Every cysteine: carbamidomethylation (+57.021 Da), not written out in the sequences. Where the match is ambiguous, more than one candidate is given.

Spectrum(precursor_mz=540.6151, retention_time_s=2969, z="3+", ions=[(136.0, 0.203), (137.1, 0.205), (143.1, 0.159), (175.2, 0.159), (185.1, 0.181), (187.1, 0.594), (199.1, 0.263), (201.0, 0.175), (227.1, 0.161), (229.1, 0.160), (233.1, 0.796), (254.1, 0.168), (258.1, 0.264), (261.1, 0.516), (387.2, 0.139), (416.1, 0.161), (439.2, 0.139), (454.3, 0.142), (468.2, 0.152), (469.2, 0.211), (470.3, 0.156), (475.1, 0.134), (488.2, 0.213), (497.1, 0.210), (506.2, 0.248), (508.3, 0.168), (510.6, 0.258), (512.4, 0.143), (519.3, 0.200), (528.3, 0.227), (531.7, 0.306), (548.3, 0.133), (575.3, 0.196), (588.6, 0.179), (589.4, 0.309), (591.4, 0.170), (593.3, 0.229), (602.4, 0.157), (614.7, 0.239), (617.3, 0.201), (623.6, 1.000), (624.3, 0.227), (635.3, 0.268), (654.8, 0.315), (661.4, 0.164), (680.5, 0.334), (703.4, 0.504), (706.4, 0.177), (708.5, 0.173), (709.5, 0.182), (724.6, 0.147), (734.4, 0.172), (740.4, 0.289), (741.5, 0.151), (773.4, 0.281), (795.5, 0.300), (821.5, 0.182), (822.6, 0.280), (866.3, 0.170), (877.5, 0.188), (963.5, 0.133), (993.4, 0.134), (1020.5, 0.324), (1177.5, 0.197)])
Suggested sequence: LFLPEGPCDHTVVK[Label:13C(6)15N(2)] (very strong, 99%)
Modified residues: a heavy SILAC label on K14
Molecular formula: C67[13C]6H114N16[15N]2O21S
Error: -2.1 ppm
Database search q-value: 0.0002
Protein match: Superkiller complex protein 2 (SKIC2, Q15477)
Protein positions: 906-919
Organism: Homo sapiens
Precursor neutral mass: 1618.823 Da
Ions assigned: 623.6 y11^2, 233.1 a2, 261.1 b2, 680.5 y12^2, 1020.5 y9, 137.1 y1-18, 575.3 y10^2, 706.4 y6, 866.3 y7, 591.4 y5, 254.1 y2, 724.6 b13-18^2, 454.3 y4, 963.5 y8

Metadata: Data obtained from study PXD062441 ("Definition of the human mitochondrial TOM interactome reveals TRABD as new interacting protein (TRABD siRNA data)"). Organism: Homo sapiens. Conditions of this sample: strain: HEK293 Flp-In T-REx; material: whole cell lysate; medium: SILAC DMEM high glucose with 10% dialyzed FBS; time: 72 h after siRNA transfection; silac mix: TRABD siRNA versus non-targeting siRNA. Enzymatic digestion was performed using trypsin. Acquisition details: instrument Orbitrap Ascend, fragmentation HCD. Fragments were measured at unit resolution, so match them within 0.5 m/z.